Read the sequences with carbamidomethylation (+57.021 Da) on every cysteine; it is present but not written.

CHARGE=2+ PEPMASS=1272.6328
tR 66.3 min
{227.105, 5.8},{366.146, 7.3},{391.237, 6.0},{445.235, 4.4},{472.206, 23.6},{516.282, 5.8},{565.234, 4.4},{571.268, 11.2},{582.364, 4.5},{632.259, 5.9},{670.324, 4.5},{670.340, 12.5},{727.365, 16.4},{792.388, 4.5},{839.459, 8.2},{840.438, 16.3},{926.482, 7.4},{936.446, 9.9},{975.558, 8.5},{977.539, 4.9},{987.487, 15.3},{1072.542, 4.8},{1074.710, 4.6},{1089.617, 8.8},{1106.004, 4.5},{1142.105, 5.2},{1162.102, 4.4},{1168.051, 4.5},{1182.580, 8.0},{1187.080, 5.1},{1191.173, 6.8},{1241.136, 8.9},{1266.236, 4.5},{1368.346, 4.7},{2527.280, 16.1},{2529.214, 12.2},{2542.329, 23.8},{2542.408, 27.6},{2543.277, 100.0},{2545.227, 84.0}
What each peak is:
  366.146 internal-AYM
  391.237 y3
  472.206 b4
  571.268 b5
  670.340 b6
  727.365 b7
  840.438 b8
  987.487 y17++
  1182.580 b11
Proposed peptide: DNIEVVGINDLINAEYM[Oxidation]AYMLK (0.85); other (0.15)
Mods: oxidation on M17; Formula: C112H178N26O37S2; Monoisotopic mass: 2543.2288 Da; Intensity explained: 22%; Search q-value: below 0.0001; Protein match: Glyceraldehyde-3-phosphate dehydrogenase (gap, A0A3M7L5I1); Residues: 26-47; Species: Chryseobacterium nematophagum; Observed mass: 2543.251 Da

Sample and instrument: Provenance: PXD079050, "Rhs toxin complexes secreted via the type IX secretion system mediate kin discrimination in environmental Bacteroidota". Sample: Chryseobacterium nematophagum. Sample details: material: culture supernatant (secreted proteins); time: overnight culture; extract: TCA precipitation. The protease used was trypsin. Instrument = timsTOF HT.